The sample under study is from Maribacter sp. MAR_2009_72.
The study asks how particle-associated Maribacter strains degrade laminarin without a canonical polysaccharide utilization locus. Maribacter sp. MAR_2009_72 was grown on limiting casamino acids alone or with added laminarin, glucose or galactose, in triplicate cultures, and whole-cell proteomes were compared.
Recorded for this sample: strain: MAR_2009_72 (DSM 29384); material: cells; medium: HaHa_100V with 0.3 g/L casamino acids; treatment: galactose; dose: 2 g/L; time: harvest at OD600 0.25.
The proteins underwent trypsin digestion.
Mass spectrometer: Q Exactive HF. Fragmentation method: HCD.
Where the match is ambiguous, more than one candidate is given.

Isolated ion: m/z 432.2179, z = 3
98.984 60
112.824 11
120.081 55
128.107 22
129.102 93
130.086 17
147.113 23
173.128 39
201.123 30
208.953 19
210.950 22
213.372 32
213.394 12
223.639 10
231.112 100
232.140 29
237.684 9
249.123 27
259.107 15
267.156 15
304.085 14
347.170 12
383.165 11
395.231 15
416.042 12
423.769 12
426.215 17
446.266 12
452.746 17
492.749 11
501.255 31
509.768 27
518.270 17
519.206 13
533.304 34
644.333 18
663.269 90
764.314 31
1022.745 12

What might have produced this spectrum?
EFNDKQSGNKK
Confidence: 0.99

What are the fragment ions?
imm(F): 120.081
y1-18: 129.102
y1-17: 130.086
y1: 147.113
y4^2: 223.639
a2: 249.123
b2-18: 259.107
y5^2: 267.156
y7^2: 395.231
p-18^3: 426.215
y8^2: 452.746
y9-17^2: 501.255
y9^2: 509.768
y5: 533.304
y6-17: 644.333

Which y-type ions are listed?
y1, y4, y5, y7, y8 and y9.

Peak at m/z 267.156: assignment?
You are looking at y5^2 at m/z 267.156, which corresponds to the last 5 residues (SGNKK), charge 2+.

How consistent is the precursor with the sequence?
With a calculated m/z of 432.2177, the error comes to +0.4 ppm.

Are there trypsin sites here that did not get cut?
Cleavage was missed after K5 and K10, for a total of 2.